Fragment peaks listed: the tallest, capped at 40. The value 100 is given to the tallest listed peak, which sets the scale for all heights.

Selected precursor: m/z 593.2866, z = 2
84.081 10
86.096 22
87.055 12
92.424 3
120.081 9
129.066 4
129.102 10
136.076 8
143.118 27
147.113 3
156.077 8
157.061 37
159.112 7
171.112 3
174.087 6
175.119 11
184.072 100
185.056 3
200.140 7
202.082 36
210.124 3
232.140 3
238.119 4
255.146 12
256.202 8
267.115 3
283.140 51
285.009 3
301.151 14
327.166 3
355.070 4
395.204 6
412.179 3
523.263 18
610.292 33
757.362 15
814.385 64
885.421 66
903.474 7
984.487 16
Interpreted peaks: y1 +R (175.119) | y2 +G (232.140) | y3 +Y (395.204) | y5 +GA (523.263) | y6 +S (610.292) | y7 +F (757.362) | y8 +G (814.385) | y9 +A (885.421) | y10 +V (984.487) | b2 +[Carbamidomethyl]-GS (202.082) | b3 +V (301.151) | b2-H2O (184.072) | b3-H2O (283.140) | a1 (87.055) | a2 (174.087) | int. AG (129.066) | int. VA-CO (143.118) | int. VA (171.112) | Imm-F (120.081) | Imm-Y (136.076)
Leading candidate: [Carbamidomethyl]-GSVAGFSGAYGR
Reliability: 0.70
Not ruled out: none of these, probability 0.30

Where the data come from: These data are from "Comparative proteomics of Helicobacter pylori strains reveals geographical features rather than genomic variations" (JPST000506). Sample details: organism: Helicobacter pylori. The digest was prepared with trypsin.